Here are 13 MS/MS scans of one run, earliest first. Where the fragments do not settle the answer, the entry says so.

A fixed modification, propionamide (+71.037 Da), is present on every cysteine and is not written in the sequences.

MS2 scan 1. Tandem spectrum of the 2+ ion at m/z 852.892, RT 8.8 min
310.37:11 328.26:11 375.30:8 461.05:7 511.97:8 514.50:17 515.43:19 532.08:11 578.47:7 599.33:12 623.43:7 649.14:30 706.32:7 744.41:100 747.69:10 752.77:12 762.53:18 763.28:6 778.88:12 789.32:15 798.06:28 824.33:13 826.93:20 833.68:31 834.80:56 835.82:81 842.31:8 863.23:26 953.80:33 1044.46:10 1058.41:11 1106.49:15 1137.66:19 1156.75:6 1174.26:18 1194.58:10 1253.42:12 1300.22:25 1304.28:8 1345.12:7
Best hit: AAQIQSNETTEN[+0.9840]GGQR
Estimated confidence: favoured
Competing matches: AAQIQSNETTENGGQ[+0.9840]R - outside chance
The peaks do not settle the modification site.
Protein: Peptidase S8/S53 domain-containing protein (CPZ25_011795, A0A4P9C8S4)
Protein positions: 713-728
Protein's organism: Eubacterium maltosivorans
Fragment annotation under the best match: 532.08 [y5], 762.53 [y7], 863.23 [y8], 1106.49 [y10], 599.33 [b6], 842.31 [b8], 1044.46 [b10], 744.41 [y7-H2O], 824.33 [b8-H2O], 1156.75 [b11-NH3]

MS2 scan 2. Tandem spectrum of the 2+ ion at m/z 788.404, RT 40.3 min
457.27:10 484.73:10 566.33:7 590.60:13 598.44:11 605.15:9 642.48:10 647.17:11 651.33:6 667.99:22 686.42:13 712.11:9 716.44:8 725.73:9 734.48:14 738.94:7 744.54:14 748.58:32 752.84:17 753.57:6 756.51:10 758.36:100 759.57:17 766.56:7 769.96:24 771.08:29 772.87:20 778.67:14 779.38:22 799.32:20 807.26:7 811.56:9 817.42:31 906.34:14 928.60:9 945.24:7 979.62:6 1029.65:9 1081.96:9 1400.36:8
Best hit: ELSESTGIPASTVQR via the M+1 peak
Estimated confidence: probable
Chemical formula: C65H111N19O26
Monoisotopic mass: 1573.7948 Da
Protein: IclR family transcriptional regulator (CPZ25_012265, A0A4P9C943)
Protein positions: 48-62
Protein's organism: Eubacterium maltosivorans
Fragment annotation: 758.36 [y7], 928.60 [y9], 1029.65 [y10], 647.17 [b6], 817.42 [b8], 686.42 [b7-H2O], 799.32 [b8-H2O]

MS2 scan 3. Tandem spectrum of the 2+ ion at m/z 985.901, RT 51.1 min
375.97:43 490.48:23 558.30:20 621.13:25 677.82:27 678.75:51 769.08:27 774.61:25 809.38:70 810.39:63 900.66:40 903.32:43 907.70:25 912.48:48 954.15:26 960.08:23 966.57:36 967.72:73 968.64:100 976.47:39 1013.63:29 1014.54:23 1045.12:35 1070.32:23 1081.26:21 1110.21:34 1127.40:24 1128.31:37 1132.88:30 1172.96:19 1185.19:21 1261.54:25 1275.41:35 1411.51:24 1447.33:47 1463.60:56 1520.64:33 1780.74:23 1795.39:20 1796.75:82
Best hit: VDNDNNNNGGFMGMGGNSR via the M+1 peak
Estimated confidence: probable
Competing matches: VDNDNNNN[+0.9840]GGFMGMGGNSR - outside chance
Either deamidation, or the instrument picked a heavier isotope.
Chemical formula: C75H116N28O31S2
Monoisotopic mass: 1968.7803 Da
Protein: Asp23/Gls24 family envelope stress response protein (CPZ25_015340, A0A4P9CAY8)
Protein positions: 152-170
Protein's organism: Eubacterium maltosivorans
Fragment annotation under the best match: 375.97 [y3], 490.48 [y5], 621.13 [y6], 809.38 [y8], 1013.63 [y10], 1070.32 [y11], 558.30 [b5], 900.66 [b8], 769.08 [b7-NH3], 1463.60 [b14-NH3], 976.47 [precursor-H2O²⁺]

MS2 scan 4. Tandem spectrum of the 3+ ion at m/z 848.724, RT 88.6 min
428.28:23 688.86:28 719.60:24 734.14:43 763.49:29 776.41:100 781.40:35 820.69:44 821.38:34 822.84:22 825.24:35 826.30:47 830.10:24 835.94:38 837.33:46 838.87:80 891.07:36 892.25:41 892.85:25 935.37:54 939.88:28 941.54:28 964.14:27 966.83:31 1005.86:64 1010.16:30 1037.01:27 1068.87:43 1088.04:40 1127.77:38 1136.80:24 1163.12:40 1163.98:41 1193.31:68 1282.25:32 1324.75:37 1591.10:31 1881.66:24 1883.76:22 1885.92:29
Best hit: AFADEKTEFENYYDYGEPVKK via the M+1 peak
Estimated confidence: secure
Chemical formula: C117H163N25O39
Monoisotopic mass: 2542.1540 Da
Protein: RNA-binding transcriptional accessory protein (CPZ25_015100, A0A4P9CAJ4)
Protein positions: 197-217
Protein's organism: Eubacterium maltosivorans
Fragment annotation: 935.37 [y8], 826.30 [y13²⁺], 891.07 [y14²⁺], 1881.66 [y15], 941.54 [y15²⁺], 1005.86 [y16²⁺], 1127.77 [y18²⁺], 1163.12 [y19²⁺], 763.49 [b7], 892.25 [b8], 1282.25 [b11], 1037.01 [b17²⁺], 964.14 [b16-NH3²⁺]

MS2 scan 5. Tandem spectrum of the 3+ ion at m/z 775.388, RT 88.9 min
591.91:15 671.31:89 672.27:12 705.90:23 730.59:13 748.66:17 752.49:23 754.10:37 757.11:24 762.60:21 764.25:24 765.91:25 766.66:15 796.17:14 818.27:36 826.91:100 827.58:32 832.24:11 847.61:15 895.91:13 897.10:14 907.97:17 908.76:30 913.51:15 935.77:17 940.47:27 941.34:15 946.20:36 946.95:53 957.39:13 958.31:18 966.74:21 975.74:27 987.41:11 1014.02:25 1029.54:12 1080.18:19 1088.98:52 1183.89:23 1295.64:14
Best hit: TQIPHESFEIIDNQPAENLK via the M+1 peak
Estimated confidence: favoured
Fragment annotation: 671.31 [y6], 913.51 [y8], 765.91 [y13²⁺], 940.47 [b8], 591.91 [b10²⁺], 1295.64 [b11], 705.90 [b12²⁺], 826.91 [b14²⁺], 975.74 [b17²⁺], 1088.98 [b19²⁺], 754.10 [b13-H2O²⁺], 1080.18 [b19-H2O²⁺], 672.27 [y6+i], 941.34 [b8+i]

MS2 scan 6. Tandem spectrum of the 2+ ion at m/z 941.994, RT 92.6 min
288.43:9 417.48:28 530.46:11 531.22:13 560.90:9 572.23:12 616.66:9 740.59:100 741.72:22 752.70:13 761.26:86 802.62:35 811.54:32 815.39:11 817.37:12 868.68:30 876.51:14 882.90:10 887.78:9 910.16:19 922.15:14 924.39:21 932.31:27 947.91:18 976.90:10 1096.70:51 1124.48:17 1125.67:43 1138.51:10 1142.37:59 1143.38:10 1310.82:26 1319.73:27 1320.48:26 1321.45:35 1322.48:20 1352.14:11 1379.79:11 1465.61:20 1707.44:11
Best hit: METPINEQAQPIIEIR via the M+1 peak
Estimated confidence: secure
Chemical formula: C81H136N22O27S
Monoisotopic mass: 1880.9666 Da
Protein: ABC transporter (CPZ25_017655, A0A4P9CEB9)
Protein positions: 1-16
Protein's organism: Eubacterium maltosivorans
Fragment annotation: 288.43 [y2], 417.48 [y3], 530.46 [y4], 740.59 [y6], 868.68 [y7], 1310.82 [y11], 761.26 [y13²⁺], 811.54 [y14²⁺], 572.23 [b5], 815.39 [b7], 1142.37 [b10], 1465.61 [b13], 802.62 [y14-H2O²⁺], 1124.48 [b10-H2O], 1125.67 [b10-NH3], 741.72 [y6+i], 1143.38 [b10+i]

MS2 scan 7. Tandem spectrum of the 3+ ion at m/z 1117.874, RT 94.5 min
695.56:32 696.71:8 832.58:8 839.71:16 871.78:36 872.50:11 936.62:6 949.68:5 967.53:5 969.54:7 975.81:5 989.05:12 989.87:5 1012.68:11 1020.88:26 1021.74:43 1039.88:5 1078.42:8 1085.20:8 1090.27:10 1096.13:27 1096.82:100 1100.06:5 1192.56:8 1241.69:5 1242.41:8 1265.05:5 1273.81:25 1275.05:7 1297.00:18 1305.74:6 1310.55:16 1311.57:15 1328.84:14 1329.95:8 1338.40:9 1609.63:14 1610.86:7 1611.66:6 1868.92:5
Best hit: YAEEALKYNLDGLEPM[+15.9949]EDYEEHPPKVVR via the M+1 peak
Estimated confidence: favoured
Competing matches: YAEEALKYN[+0.9840]LDGLEPM[+15.9949]EDYEEHPPKVVR - outside chance
Either deamidation, or the instrument picked a heavier isotope.
Protein: Ribosome hibernation promoting factor (raiA, A0A4P9CE77)
Protein positions: 96-123
Protein's organism: Eubacterium maltosivorans
Fragment annotation under the best match: 695.56 [y6], 832.58 [y7], 1090.27 [y9], 871.78 [y14²⁺], 1020.88 [y17²⁺], 1078.42 [y18²⁺], 1192.56 [y20²⁺], 1273.81 [y21²⁺], 1310.55 [b11], 1609.63 [b14], 1328.84 [b22²⁺ or y22-H2O²⁺], 696.71 [y6+i], 1311.57 [b11+i]

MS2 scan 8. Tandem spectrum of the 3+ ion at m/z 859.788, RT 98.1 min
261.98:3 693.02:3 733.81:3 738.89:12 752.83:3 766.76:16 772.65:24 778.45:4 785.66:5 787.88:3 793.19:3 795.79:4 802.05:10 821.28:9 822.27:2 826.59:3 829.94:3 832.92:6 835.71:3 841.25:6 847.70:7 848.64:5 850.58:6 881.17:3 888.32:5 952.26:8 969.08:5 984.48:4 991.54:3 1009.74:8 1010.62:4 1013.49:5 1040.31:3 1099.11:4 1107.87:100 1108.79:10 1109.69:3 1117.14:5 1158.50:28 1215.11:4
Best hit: NFTPVDEINEVQEAPRPVSPLPK via the M+1 peak
Estimated confidence: uncertain
Competing matches: NFTPVDEIN[+0.9840]EVQEAPRPVSPLPK - outside chance
Either deamidation, or the instrument picked a heavier isotope.
Fragment annotation under the best match: 952.26 [y17²⁺], 1107.87 [y20²⁺], 738.89 [y20³⁺], 772.65 [y21³⁺], 261.98 [b2], 969.08 [b17²⁺], 1013.49 [b9-NH3], 766.76 [y21-H2O³⁺ or y21-NH3³⁺], 1009.74 [y18²⁺ or b18-H2O²⁺]

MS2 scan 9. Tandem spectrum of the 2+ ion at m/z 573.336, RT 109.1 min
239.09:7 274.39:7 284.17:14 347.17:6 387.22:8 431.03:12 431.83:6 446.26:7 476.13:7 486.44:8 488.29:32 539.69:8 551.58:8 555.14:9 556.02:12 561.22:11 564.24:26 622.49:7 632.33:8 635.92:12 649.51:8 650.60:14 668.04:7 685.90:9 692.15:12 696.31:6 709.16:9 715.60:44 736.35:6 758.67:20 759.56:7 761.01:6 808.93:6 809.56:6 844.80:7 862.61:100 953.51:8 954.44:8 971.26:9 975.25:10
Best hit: GLIFNN[+0.9840]VLVR
Estimated confidence: uncertain
Competing matches: GLIFN[+0.9840]NVLVR - uncertain
The peaks do not settle the modification site.
Protein: Phosphate propanoyltransferase (CPZ25_020025, A0A4P9CCT2)
Protein positions: 151-160
Protein's organism: Eubacterium maltosivorans
Fragment annotation under the best match: 274.39 [y2], 387.22 [y3], 486.44 [y4], 715.60 [y6], 862.61 [y7], 488.29 [y8²⁺], 284.17 [b3], 431.03 [b4], 953.51 [b9-H2O], 632.33 [a6], 564.24 [precursor-H2O²⁺]

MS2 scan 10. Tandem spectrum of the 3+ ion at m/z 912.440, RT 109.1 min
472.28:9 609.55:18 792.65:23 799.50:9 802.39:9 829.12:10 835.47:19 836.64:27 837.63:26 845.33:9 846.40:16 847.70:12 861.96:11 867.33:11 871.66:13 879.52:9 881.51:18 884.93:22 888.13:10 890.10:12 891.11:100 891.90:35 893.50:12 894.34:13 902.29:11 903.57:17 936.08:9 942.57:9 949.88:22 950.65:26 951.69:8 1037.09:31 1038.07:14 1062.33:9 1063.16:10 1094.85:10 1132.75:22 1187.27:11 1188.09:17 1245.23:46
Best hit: M[+15.9949]VDWDAIQAFRDHALN[+0.9840]PEHPVTR
Estimated confidence: uncertain
Competing matches: M[+15.9949]VDWDAIQ[+0.9840]AFRDHALNPEHPVTR - outside chance
The peaks do not settle the modification site.
Protein: Pyruvate:ferredoxin oxidoreductase (nifJ, A0A4P9C5U9)
Protein positions: 194-216
Protein's organism: Eubacterium maltosivorans
Fragment annotation under the best match: 472.28 [y4], 609.55 [y5], 835.47 [y7], 950.65 [y8], 1037.09 [y18²⁺], 1094.85 [y19²⁺], 1245.23 [y21²⁺], 847.70 [b7], 893.50 [b15²⁺], 1132.75 [b19²⁺], 951.69 [y8+i]

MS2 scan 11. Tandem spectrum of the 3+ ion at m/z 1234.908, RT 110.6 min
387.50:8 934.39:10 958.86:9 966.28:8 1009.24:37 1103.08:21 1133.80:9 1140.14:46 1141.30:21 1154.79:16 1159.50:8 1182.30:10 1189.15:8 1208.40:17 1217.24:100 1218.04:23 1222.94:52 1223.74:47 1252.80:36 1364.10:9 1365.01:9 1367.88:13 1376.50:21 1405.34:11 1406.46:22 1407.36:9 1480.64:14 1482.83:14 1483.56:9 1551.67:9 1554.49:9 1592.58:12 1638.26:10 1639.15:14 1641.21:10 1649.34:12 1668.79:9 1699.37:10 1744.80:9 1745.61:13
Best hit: QLNACHNVTQQDFDSGKTYLDYMNENVDVLR via the M+1 peak
Estimated confidence: favoured
Fragment annotation: 387.50 [y3], 958.86 [y8], 1252.80 [y10], 1367.88 [y11], 1480.64 [y12], 1744.80 [y14], 1009.24 [y17²⁺], 1140.14 [y19²⁺], 1376.50 [y23²⁺], 1482.83 [y25²⁺], 1638.26 [y27²⁺], 1668.79 [b14-NH3], 1649.34 [b28-H2O²⁺], 1364.10 [b23-H2O²⁺ or b23-NH3²⁺], 1551.67 [y26²⁺ or b26²⁺]

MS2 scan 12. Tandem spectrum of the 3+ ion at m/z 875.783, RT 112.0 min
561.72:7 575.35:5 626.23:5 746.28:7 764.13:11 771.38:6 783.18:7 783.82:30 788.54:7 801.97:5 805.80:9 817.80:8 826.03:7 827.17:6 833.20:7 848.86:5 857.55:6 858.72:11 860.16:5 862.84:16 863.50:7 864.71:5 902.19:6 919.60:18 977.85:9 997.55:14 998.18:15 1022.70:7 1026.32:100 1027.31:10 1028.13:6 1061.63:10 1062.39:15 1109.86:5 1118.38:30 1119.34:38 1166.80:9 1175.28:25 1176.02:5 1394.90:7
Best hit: YIINAGGVINCGEEIVTKPYDASK
Estimated confidence: probable
Chemical formula: C116H185N29O38S
Monoisotopic mass: 2624.3156 Da
Protein: Glu/Leu/Phe/Val dehydrogenase (CPZ25_019405, A0A4P9CF56)
Protein positions: 281-304
Protein's organism: Eubacterium maltosivorans
Fragment annotation: 805.80 [y14²⁺], 862.84 [y15²⁺], 919.60 [y16²⁺], 1026.32 [y19²⁺], 1061.63 [y20²⁺], 1118.38 [y21²⁺], 746.28 [y21³⁺], 1175.28 [y22²⁺], 783.82 [y22³⁺], 575.35 [b5], 788.54 [b8], 858.72 [b16²⁺], 771.38 [b8-NH3], 997.55 [y18²⁺ or b10-H2O]

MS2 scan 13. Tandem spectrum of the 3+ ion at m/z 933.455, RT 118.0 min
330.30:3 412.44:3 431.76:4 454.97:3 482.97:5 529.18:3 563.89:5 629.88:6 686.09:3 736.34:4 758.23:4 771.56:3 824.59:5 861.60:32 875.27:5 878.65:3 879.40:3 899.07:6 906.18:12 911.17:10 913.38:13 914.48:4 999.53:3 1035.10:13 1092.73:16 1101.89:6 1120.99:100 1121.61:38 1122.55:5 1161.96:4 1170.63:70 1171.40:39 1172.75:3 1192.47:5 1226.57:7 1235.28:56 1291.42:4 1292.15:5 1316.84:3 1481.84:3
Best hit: SGALEVGDALEQIQEMPYKDLEYAK via the M+1 peak
Estimated confidence: uncertain
Competing matches: SGALEVGDALEQIQ[+0.9840]EMPYKDLEYAK - outside chance
Either deamidation, or the instrument picked a heavier isotope.
Fragment annotation under the best match: 563.89 [y9²⁺], 878.65 [y14²⁺], 999.53 [y16²⁺], 1035.10 [y17²⁺], 1092.73 [y18²⁺], 1120.99 [y19²⁺], 1235.28 [y21²⁺], 861.60 [y22³⁺], 913.38 [b10], 1170.63 [y20²⁺ or b12], 914.48 [b10+i]

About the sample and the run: Derived from Eubacterium maltosivorans. Conditions of this sample: material: cells; time: late exponential phase. Enzymatic digestion was performed using trypsin. Instrument: LTQ Orbitrap (fragmentation by CID). Low-resolution MS/MS; allow 0.5 m/z on fragment masses.